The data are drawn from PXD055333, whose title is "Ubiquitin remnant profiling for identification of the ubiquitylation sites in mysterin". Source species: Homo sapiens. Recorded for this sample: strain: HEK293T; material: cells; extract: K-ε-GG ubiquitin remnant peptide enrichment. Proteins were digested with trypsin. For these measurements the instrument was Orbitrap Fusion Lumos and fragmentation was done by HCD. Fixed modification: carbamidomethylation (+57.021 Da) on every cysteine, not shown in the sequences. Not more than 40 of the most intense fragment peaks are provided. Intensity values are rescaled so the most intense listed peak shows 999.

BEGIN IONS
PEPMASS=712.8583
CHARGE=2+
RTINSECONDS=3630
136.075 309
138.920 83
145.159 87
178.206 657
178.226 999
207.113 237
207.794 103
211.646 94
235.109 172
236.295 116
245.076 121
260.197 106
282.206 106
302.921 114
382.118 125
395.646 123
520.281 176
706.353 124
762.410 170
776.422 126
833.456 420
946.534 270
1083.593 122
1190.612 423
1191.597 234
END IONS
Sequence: YADELAK(+114.04)MELK
Confidence: near certain, 99%
Calculated monoisotopic mass: 1423.7017 Da; Error: +0.2 ppm; Backbone bonds with an ion: 5 of 10; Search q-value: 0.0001; Source protein: Tax1-binding protein 1 (TAX1BP1, Q86VP1); Position in protein: 555-565; Measured neutral mass: 1423.702 Da; Residues whose order the peaks leave open: Y1-A2, D3-E4, A6-K7, M8-E9, L10-K11
Peak identities:
1190.612	y9
833.456	y6
136.075	imm(Y)
946.534	y7
207.113	a2
520.281	y4
235.109	b2
245.076	int. DE
260.197	y2